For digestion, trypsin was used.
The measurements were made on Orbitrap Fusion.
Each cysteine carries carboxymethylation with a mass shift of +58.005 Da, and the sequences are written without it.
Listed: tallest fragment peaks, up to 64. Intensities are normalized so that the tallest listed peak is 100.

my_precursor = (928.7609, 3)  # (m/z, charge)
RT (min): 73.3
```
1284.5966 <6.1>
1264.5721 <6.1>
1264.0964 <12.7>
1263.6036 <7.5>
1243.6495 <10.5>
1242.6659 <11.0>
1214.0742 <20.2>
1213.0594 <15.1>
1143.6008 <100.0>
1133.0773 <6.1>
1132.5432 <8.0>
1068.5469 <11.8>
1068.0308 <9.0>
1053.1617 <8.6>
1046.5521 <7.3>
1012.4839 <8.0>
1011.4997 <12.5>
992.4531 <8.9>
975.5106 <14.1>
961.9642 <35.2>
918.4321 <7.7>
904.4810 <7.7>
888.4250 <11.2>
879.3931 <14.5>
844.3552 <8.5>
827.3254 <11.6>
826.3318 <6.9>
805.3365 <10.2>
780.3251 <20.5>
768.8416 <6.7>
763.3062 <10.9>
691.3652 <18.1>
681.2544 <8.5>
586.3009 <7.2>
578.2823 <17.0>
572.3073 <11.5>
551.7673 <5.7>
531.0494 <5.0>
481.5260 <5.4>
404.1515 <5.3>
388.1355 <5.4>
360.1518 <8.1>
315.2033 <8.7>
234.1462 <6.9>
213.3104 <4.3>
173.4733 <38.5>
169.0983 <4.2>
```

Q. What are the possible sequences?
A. GSNTCELVFEDCKVPAANVLSQESK, near certain, 99%

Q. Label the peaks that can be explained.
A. y2 at 234.15, y5 at 578.28, y6 at 691.37, y8 at 904.48, y9 at 975.51, y10 at 1046.55, y11 at 1143.60, y11^2 at 572.31, y12 at 1242.67, y16^2 at 888.43, y17^2 at 961.96, y18^2 at 1011.50, y19^2 at 1068.03, y20^2 at 1132.54, y21^2 at 1213.06, y22^2 at 1263.60, b4 at 360.15, b7 at 763.31, b8-H2O at 844.36, int PA at 169.10, int CEL at 404.15, y22^2 M+1 at 1264.10

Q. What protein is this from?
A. Isovaleryl-CoA dehydrogenase, mitochondrial (Ivd, Q9JHI5), residues 248 to 272.

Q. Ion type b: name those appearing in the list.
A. b4 and b7.

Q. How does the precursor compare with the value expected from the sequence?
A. The calculated m/z is 928.7616, so the error is -0.8 ppm.

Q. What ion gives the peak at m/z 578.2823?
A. What appears at m/z 578.2823 is y5, namely the last 5 residues (SQESK), charge 1+.